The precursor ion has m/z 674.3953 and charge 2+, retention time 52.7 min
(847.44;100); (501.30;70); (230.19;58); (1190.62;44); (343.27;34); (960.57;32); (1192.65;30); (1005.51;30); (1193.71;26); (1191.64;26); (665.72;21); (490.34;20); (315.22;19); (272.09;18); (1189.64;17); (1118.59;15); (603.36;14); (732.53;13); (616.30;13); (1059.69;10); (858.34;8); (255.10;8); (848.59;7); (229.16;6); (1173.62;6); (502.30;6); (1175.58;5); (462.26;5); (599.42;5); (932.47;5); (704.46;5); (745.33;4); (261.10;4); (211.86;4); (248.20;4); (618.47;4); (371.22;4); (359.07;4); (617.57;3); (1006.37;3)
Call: (+229.16)-LFLEDIVNR
Confidence in the match: 0.99
Chemical formula: C59[13C]4H103N14[15N]O17 | Calculated mass: 1346.7761 Da | Precursor error: -0.0 ppm | Intensity explained: 61% | Backbone bonds with an ion: 8 of 8 | From protein: Lymphocyte antigen 75 (Ly75, Q60767) | Residues: 1440-1448 | Taxon: Mus musculus | Order not shown by the fragments: none
Fragment matches: y2-17 (272.09); a1 (315.22); b1 (343.27); y3-17 (371.22); a2 (462.26); b2 (490.34); y4 (501.30); y4 iso1 (502.30); y5-17 (599.42); b3 (603.36); y5 (616.30); a4 (704.46); b4 (732.53); y6 (745.33); b5 (847.44); b5 iso1 (848.59); y7 (858.34); a6 (932.47); b6 (960.57); y8 (1005.51); y8 iso1 (1006.37); b7 (1059.69); b8 (1173.62)

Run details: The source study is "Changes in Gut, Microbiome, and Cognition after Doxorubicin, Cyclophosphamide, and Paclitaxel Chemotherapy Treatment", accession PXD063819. Sample from Mus musculus. The sample was digested using trypsin. Which instrument? Orbitrap Eclipse. The fragment scans are low resolution (about ±0.5 m/z).